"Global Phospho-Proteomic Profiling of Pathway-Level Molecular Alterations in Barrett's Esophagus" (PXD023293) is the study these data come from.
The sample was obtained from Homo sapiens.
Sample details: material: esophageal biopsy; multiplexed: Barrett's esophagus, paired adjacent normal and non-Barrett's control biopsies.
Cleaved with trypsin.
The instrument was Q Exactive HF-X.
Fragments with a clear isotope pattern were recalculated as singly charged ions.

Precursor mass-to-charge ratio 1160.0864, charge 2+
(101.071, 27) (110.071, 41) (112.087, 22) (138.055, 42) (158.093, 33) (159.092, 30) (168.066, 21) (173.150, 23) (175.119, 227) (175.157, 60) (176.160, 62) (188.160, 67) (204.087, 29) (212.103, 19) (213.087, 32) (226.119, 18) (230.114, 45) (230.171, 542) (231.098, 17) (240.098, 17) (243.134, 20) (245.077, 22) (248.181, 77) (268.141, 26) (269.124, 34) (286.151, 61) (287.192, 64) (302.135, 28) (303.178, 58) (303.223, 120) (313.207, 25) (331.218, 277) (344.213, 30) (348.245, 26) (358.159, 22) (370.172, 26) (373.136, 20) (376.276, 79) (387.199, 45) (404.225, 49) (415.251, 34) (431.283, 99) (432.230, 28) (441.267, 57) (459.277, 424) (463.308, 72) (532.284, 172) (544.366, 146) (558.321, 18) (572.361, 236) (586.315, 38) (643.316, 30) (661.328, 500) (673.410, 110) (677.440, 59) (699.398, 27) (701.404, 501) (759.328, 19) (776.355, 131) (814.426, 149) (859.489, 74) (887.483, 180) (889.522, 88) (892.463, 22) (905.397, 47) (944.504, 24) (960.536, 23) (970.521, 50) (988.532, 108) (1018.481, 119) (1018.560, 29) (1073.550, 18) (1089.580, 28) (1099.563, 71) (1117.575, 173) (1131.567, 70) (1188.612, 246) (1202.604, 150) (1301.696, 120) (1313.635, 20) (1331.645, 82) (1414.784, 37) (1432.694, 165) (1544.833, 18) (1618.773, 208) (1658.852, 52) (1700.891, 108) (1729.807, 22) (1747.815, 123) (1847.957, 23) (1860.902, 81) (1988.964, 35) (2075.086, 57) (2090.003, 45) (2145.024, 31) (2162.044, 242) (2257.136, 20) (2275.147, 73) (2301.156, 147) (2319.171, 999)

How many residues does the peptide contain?
Number of residues: 17.

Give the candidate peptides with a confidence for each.
[+229.1629]-TQLEWTEAILEDEQTQR (99%)

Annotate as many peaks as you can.
imm Q 101.071
imm R-17 112.087
y1-17 158.093
imm W 159.092
y1 175.119
int(QT-18) 212.103
int(TE-18) 213.087
int(QT) 230.114
intact tag 230.171
int(TE) 231.098
int(LE) 243.134
int(ED) 245.077
y2-17 286.151
int(TEA) 302.135
y2 303.178
a1 303.223
b1 331.218
int(LED) 358.159
int(DEQ) 373.136
y3-17 387.199
y3 404.225
a2 431.283
b2-18 441.267
b2 459.277
y4 532.284
a3 544.366
b3 572.361
y5-18 643.316
y5 661.328
a4 673.410
b4 701.404
y6-17 759.328
y6 776.355
a5 859.489
b5 887.483
y7 905.397
a6 960.536
b6-18 970.521
b6 988.532
y8 1018.481
a7 1089.580
b7-18 1099.563
b7 1117.575
y9 1131.567
b8 1188.612
y10 1202.604
b9 1301.696
y11-18 1313.635
y11 1331.645
b10 1414.784
y12 1432.694
y13 1618.773
b12 1658.852
y14-18 1729.807
y14 1747.815
y15 1860.902
y16 1988.964
parent 2319.171

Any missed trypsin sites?
Count: 0.

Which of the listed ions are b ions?
b1, b2, b3, b4, b5, b6, b7, b8, b9, b10 and b12.

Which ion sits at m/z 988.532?
It is b6 at m/z 988.532: the first 6 residues (TQLEWT), charge 1+.